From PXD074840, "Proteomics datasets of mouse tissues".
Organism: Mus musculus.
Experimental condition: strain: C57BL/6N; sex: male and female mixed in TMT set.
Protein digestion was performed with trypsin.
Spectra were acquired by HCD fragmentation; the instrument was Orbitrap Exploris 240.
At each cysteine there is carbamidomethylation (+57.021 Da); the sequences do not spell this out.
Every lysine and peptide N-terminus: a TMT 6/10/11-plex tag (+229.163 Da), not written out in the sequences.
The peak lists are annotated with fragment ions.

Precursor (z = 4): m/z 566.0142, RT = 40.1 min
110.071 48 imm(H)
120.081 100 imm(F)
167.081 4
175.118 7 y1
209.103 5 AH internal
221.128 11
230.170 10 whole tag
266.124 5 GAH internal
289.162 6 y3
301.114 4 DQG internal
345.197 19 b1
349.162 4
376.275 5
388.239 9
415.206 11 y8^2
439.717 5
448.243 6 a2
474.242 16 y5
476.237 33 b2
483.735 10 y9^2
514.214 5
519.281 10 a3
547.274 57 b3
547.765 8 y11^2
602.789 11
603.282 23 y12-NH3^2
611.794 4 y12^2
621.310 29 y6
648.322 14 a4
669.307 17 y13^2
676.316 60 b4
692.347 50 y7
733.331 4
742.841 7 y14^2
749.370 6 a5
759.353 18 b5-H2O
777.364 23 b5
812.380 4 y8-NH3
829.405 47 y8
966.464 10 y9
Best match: DMAETFDQGAHHAFGQGGR
Reliability: 99%
Modifications: only the fixed ones | Theoretical neutral mass: 2260.0283 Da | Residues whose order the peaks leave open: G9-A10, G15-Q16